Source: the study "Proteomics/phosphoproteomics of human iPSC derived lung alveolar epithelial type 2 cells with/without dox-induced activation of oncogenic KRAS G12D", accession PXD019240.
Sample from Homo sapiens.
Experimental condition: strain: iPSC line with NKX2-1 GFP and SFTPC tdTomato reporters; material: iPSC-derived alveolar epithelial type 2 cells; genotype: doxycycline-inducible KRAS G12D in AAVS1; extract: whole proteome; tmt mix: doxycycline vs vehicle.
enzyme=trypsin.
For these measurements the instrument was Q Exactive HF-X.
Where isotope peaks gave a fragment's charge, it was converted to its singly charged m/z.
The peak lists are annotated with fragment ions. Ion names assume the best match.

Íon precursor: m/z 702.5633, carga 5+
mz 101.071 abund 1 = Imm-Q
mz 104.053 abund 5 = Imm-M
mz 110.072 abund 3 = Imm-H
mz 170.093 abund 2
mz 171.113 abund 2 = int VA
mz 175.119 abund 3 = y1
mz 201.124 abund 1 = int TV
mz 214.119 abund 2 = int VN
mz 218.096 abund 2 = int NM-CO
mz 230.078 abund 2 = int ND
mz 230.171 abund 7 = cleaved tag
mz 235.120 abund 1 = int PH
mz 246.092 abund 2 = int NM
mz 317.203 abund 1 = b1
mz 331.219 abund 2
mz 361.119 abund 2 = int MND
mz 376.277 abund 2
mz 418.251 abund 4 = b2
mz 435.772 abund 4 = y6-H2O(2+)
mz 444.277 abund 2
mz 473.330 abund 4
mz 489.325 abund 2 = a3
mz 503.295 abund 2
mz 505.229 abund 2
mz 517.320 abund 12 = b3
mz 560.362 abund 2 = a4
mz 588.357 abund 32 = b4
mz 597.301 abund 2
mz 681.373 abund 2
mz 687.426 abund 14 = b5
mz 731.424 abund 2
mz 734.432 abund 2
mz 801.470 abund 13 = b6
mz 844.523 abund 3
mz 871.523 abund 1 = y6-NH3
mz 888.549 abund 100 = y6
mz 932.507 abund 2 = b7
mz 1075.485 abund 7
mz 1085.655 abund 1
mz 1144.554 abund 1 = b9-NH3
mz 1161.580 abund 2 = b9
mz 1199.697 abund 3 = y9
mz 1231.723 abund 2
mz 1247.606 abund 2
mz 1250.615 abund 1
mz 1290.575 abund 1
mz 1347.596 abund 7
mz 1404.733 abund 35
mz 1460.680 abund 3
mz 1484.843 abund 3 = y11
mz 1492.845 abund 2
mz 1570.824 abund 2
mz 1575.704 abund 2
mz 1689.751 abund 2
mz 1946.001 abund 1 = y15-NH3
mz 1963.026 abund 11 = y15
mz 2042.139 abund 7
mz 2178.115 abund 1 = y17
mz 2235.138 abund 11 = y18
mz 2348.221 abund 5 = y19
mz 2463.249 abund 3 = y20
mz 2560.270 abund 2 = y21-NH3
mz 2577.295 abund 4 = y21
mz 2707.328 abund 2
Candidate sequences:
  [+229.1629]-STVAVNMNDLGSQPHEDREPVDPTTK[+229.1629]GR: firm, 99%
Formula: C141[13C]8H244N42[15N]2O51S
Precursor error: +0.5 ppm
Intensity explained: 72%
Protein: Inositol 1,4,5-trisphosphate-gated calcium channel ITPR3 (ITPR3, Q14573)
Protein positions: 1802-1829
Organism: Homo sapiens
Neutral mass: 3507.780 Da
Residues whose order the peaks leave open: S12-Q13, P14-D17, R18-E19, P20-D22, P23-G27